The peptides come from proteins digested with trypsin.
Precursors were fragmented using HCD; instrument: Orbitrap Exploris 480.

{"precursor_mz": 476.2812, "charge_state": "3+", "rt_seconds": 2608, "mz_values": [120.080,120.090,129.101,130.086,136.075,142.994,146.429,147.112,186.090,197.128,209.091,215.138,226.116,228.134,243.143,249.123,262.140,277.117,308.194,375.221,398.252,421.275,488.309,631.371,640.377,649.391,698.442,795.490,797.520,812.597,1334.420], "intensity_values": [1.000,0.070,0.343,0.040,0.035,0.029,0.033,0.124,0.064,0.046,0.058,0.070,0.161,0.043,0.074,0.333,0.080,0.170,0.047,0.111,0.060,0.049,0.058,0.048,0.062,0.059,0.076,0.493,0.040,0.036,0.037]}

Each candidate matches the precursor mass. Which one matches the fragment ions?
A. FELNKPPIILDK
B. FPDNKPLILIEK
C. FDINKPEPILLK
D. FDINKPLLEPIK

A, that is, FELNKPPIILDK.

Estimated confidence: 99%
Peaks accounted for:
ion	m/z
imm F	120.080
y1-H2O	129.101
y1-NH3	130.086
y1	147.112
LN internal	228.134
NK internal	243.143
a2	249.123
y2	262.140
b2	277.117
PPI internal	308.194
y3	375.221
y7^2	398.252
y4	488.309
y11-H2O^2	631.371
y11^2	640.377
PPIILD internal	649.391
y6	698.442
y7	795.490